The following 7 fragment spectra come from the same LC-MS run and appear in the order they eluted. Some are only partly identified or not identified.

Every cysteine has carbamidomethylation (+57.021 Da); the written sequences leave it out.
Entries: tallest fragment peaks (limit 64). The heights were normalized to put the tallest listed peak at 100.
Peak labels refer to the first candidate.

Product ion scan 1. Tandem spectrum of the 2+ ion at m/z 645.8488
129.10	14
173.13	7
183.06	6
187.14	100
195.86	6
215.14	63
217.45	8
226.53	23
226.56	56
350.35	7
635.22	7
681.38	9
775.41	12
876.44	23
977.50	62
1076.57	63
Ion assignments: {"187.14": "a(2)+", "1076.57": "y(9)+", "215.14": "b(2)+", "977.50": "y(8)+", "876.44": "y(7)+", "775.41": "y(6)+"}
Top hit: TIVTTEQEITR - 0.90

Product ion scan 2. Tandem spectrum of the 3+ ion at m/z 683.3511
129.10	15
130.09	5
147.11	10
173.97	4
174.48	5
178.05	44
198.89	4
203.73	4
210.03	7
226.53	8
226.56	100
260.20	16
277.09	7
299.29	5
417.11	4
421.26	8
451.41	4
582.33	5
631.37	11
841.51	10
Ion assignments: {"260.20": "y(2)+", "129.10": "y(1)-H2O+", "631.37": "y(5)+", "147.11": "y(1)+", "841.51": "y(7)+", "421.26": "y(7)++", "277.09": "b(2)+", "130.09": "y(1)-NH3+", "582.33": "int PIKQD"}
Top hit: M(+15.99)EVSKEEPFNPIKQDIK - 0.90

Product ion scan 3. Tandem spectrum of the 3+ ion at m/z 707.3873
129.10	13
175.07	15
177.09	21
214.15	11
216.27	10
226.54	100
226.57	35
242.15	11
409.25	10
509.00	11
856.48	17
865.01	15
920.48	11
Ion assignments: {"177.09": "y(2)+", "856.48": "b(16)-NH3++", "865.01": "b(16)++", "214.15": "a(2)+", "242.15": "b(2)+", "409.25": "b(4)-NH3+"}
Top hit: QLLALKEQTNPRPPAAQSSA - 0.60

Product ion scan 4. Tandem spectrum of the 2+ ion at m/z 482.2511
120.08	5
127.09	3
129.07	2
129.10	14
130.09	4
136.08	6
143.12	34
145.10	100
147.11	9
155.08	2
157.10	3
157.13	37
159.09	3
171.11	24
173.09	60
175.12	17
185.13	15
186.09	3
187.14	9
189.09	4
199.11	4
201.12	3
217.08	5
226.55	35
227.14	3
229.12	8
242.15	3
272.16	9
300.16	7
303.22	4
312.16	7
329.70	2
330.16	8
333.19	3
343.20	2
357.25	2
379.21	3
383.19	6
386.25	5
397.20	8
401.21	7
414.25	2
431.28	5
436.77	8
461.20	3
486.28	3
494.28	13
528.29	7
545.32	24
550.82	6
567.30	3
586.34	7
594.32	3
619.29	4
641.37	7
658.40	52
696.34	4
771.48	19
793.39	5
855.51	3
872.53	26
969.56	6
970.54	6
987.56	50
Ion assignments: {"143.12": "a(2)+", "171.11": "b(2)+", "129.10": "y(1)-H2O+", "147.11": "y(1)+", "397.20": "y(6)++", "793.39": "y(6)+", "120.08": "immonium F", "130.09": "y(1)-NH3+", "696.34": "y(5)+", "159.09": "immonium W", "333.19": "y(2)+", "567.30": "y(4)+"}
Top hit: VAPESFWK - 0.90

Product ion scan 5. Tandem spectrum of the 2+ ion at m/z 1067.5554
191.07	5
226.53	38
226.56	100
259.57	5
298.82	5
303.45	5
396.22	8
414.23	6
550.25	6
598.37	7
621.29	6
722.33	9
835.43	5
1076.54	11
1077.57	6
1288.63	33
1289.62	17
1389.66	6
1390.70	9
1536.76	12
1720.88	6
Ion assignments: {"1288.63": "y(14)+", "1536.76": "y(16)+", "1076.54": "y(12)+", "722.33": "y(8)+", "396.22": "b(5)-H2O+", "621.29": "y(7)+", "1389.66": "y(15)+", "414.23": "b(5)+", "1720.88": "y(18)+", "550.25": "y(6)+", "835.43": "y(9)+"}
Top hit: GVVSALAFTPDGALLTAGDSSGK - 0.90

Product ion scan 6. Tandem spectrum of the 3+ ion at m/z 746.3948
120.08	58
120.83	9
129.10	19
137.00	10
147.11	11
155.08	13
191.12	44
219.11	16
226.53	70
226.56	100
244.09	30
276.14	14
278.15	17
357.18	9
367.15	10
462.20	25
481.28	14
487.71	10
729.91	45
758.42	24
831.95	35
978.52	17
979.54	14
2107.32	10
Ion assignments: {"120.08": "immonium F", "729.91": "y(13)++", "191.12": "a(2)+", "831.95": "y(15)++", "244.09": "int QD", "462.20": "b(4)+", "758.42": "y(14)++", "129.10": "y(1)-H2O+", "978.52": "y(8)+", "278.15": "y(2)+", "219.11": "b(2)+", "276.14": "int FQ", "481.28": "int PPTGK", "155.08": "int GP", "147.11": "y(1)+"}
Top hit: AFQDIFGPPTGKPELFTLMK - 0.90

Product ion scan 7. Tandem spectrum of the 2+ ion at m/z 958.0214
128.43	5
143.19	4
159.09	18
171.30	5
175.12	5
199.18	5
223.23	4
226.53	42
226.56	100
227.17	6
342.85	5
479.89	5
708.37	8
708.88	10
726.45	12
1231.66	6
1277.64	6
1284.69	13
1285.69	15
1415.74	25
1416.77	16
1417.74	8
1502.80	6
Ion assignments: {"1415.74": "y(13)+", "159.09": "immonium W", "726.45": "y(6)+", "708.88": "y(13)++ 13C", "708.37": "y(13)++", "1502.80": "y(14)+", "1231.66": "y(11)+", "227.17": "b(2)+", "199.18": "a(2)+", "175.12": "y(1)+"}
Top hit: LIWSPSGPSYTPLEVLR - 0.90

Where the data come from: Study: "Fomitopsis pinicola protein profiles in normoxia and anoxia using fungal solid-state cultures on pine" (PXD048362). Sample species: Fomitopsis pinicola. Peptides were produced with trypsin as the protease. Data were collected on Orbitrap Exploris 480.